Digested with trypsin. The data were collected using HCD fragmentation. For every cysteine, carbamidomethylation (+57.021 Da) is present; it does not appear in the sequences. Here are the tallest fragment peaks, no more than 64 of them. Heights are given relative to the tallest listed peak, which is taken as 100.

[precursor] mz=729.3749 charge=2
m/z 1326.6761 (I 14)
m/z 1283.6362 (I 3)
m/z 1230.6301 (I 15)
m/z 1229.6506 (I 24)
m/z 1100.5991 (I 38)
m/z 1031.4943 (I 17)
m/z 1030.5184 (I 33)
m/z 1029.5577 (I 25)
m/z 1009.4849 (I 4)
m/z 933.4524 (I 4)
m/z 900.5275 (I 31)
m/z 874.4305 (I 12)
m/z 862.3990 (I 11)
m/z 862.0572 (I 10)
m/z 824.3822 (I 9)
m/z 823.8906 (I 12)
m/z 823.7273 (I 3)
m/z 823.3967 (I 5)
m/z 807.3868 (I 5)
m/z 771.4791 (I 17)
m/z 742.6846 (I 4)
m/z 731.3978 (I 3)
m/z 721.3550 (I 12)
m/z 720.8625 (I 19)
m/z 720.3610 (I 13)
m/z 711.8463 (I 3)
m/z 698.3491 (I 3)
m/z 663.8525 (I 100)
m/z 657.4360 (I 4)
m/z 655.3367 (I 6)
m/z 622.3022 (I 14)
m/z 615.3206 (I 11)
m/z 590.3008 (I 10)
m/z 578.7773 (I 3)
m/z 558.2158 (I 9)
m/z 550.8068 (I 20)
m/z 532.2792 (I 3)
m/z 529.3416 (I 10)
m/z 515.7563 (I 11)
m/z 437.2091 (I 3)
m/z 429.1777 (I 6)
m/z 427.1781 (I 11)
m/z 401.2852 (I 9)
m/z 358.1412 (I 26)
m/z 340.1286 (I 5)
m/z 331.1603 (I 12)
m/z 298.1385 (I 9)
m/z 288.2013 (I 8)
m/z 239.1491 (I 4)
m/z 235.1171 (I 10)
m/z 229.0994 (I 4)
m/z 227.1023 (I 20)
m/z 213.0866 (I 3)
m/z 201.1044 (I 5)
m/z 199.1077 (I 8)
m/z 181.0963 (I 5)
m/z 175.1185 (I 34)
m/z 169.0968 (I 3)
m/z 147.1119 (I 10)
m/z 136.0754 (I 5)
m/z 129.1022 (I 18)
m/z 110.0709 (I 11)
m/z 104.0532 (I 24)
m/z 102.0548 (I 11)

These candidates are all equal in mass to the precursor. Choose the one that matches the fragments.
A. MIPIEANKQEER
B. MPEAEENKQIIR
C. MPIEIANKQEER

MPEAEENKQIIR, labeled B. Matched b and y ions: 6 for A, 19 for B and 9 for C.

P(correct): 0.99
Annotation:
- 102.0548: immonium E
- 104.0532: immonium M
- 175.1185: y(1)
- 199.1077: PE-CO internal
- 201.1044: a(2)
- 227.1023: PE internal
- 229.0994: b(2)
- 288.2013: y(2)
- 298.1385: PEA internal
- 340.1286: b(3)-H2O
- 358.1412: b(3)
- 401.2852: y(3)
- 427.1781: PEAE internal
- 429.1777: b(4)
- 529.3416: y(4)
- 550.8068: y(9)^2
- 558.2158: b(5)
- 615.3206: y(10)^2
- 655.3367: y(11)-NH3^2
- 657.4360: y(5)
- 663.8525: y(11)^2
- 720.3610: prec-H2O^2
- 720.8625: prec-NH3^2
- 771.4791: y(6)
- 900.5275: y(7)
- 1029.5577: y(8)
- 1100.5991: y(9)
- 1229.6506: y(10)
- 1283.6362: b(11)
- 1326.6761: y(11)